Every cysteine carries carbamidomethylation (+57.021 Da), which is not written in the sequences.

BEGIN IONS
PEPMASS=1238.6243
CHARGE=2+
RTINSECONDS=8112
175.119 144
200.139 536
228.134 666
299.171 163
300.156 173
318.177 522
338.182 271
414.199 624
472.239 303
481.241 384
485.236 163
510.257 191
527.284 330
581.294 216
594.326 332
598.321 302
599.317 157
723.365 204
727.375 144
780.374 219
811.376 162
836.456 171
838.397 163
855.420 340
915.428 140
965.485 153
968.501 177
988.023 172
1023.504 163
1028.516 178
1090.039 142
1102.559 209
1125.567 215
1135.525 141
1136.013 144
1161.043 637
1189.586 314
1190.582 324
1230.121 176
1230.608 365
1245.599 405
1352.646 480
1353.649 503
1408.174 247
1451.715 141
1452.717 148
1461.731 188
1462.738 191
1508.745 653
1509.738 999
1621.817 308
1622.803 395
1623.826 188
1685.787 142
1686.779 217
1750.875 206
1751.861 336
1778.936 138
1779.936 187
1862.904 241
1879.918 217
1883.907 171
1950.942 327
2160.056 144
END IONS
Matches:
#1 NIADLAQEIGVYSHELELYGNK	0.99
Mods: none
Error: +2.4 ppm
Explained intensity: 61%
Protein's organism: Nematostella vectensis
Matched peaks:
200.139,a2
228.134,b2
299.171,b3
300.156,internal-IAD
318.177,y3
414.199,b4
481.241,y4
510.257,b5-NH3
527.284,b5
581.294,b6-NH3
594.326,y5
598.321,b6
723.365,y6
836.456,y7
838.397,b8-NH3
855.420,b8
965.485,y8
968.501,b9
1023.504,y18-NH3++
1102.559,y9
1189.586,y10
1190.582,y10 isotope
1230.121,p-NH3++
1352.646,y11
1353.649,y11 isotope
1451.715,y12
1452.717,y12 isotope
1508.745,y13
1509.738,y13 isotope
1621.817,y14
1622.803,b15-H2O
1750.875,y15
2160.056,y19-H2O

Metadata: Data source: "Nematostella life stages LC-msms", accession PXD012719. The origin of the sample is Nematostella vectensis. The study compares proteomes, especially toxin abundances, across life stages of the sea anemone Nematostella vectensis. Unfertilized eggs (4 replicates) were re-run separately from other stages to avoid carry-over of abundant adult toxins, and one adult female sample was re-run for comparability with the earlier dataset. The sample was digested using trypsin. Instrument: Q Exactive; fragmentation: HCD.